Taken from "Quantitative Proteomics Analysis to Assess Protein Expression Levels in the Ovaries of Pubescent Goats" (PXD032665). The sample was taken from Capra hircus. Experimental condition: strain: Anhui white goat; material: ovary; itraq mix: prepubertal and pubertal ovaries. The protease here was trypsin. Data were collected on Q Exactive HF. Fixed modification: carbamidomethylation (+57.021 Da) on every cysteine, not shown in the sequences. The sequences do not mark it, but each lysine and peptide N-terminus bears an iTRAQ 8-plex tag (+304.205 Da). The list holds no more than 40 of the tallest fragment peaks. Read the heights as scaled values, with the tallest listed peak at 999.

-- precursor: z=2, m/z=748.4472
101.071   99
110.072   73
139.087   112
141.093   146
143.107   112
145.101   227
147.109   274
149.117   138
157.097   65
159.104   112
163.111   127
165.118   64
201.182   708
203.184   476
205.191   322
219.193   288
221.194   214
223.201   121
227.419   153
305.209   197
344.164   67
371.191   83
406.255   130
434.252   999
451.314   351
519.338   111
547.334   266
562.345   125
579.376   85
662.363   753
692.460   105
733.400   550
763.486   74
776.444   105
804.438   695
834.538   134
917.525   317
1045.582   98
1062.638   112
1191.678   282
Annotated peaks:
451.314	y1
579.376	y2
692.460	y3
763.486	y4
834.538	y5
1062.638	y7
434.252	b1
547.334	b2
662.363	b3
733.400	b4
804.438	b5
917.525	b6
1045.582	b7
562.345	y2-NH3
406.255	a1
519.338	a2
776.444	a5
371.191	IDAA internal
101.071	immonium Q
305.209	tag ion
Top hit: EIDAALQK
Certainty: 99%
Modified residues: only the fixed ones
Molecular formula: C52[13C]14H114N16[15N]2O20
Calculated monoisotopic mass: 1494.8867 Da
Precursor mass error: -4.6 ppm
Share of listed intensity explained: 57%
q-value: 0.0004